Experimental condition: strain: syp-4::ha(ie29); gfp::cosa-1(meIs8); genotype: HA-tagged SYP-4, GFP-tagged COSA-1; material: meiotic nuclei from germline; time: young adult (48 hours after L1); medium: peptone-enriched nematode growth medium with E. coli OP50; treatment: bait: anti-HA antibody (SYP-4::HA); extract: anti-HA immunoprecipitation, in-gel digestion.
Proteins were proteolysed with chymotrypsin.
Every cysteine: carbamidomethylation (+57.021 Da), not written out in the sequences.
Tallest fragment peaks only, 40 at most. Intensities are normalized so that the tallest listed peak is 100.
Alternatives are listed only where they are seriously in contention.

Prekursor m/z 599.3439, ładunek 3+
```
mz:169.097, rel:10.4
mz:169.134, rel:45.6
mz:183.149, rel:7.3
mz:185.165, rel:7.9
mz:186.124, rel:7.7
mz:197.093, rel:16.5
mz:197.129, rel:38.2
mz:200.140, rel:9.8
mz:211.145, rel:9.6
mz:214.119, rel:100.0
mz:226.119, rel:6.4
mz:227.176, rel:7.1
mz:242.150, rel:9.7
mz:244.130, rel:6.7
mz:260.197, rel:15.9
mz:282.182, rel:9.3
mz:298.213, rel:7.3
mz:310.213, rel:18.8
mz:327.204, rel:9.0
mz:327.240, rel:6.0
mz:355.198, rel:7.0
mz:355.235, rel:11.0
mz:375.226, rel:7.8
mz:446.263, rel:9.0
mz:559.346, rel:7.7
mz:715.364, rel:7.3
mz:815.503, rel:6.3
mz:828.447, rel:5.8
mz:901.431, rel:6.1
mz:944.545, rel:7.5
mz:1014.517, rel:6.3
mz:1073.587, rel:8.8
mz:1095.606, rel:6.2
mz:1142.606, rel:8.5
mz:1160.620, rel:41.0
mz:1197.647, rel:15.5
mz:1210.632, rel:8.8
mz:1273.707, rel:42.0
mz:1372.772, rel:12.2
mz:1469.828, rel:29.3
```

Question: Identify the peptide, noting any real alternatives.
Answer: VNLPVLSEEQKLADKL [near certain, 99%]

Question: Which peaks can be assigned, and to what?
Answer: 169.13 = internal-PV-CO | 183.15 = internal-LP-CO | 186.12 = a2 | 197.09 = b2-NH3 | 197.13 = internal-PV | 211.15 = internal-LP | 214.12 = b2 | 244.13 = internal-DK | 260.20 = y2 | 310.21 = internal-LPV | 327.20 = b3 | 375.23 = y3 | 446.26 = y4 | 559.35 = y5 | 815.50 = y7 | 944.55 = y8 | 1073.59 = y9 | 1142.61 = y10-H2O | 1160.62 = y10 | 1273.71 = y11 | 1372.77 = y12 | 1469.83 = y13

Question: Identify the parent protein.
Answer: YDG domain-containing protein (CELE_F42G4.6, G5EFT3), residues 83 to 98; the same sequence is also encoded elsewhere (other genes: 1).

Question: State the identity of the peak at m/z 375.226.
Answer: The annotation at m/z 375.226 is y3, which stands for the last 3 residues (DKL), charge 1+.

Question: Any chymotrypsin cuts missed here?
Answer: 2, namely after L6 and L12.

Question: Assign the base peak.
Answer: m/z 214.119: b2, the first 2 residues (VN), charge 1+.